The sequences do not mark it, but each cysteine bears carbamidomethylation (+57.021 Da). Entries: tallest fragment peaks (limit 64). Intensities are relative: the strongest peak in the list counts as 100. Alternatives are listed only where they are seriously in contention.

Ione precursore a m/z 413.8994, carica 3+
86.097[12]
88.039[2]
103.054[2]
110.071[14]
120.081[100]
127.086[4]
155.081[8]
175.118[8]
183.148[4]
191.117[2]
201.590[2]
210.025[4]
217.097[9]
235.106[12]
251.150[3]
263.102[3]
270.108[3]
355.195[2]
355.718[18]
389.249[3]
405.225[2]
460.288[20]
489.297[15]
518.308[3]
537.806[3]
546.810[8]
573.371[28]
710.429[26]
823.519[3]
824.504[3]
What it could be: {"FDGPIHLATLR": "confident, 99%"}
Monoisotopic mass: 1238.6772 Da; Share of listed intensity explained: 90%; Cleavages seen: 8 of 10; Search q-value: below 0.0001; From protein: Cytochrome P450 (RAM_11270, A0A9R0NU84); Position in protein: 284-294; Protein's organism: Amycolatopsis mediterranei; Neutral mass: 1238.676 Da
Ion assignments:
86.097  Imm-L/I
88.039  Imm-D
110.071  Imm-H
120.081  Imm-F
127.086  int(GP-28)
155.081  int(GP)
175.118  y_1
235.106  a_2
251.150  int(IH)
263.102  b_2
270.108  int(DGP)
355.718  y_6(2+)
389.249  y_3
405.225  int(GPIH)
460.288  y_4
489.297  y_9(2+)
537.806  y_10-18(2+)
546.810  y_10(2+)
573.371  y_5
710.429  y_6
823.519  y_7

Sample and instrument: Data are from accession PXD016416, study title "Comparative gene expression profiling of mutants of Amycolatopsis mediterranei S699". Organism of origin: Amycolatopsis mediterranei S699. Experimental condition: material: cells. The protease used was trypsin. Recorded on Q Exactive.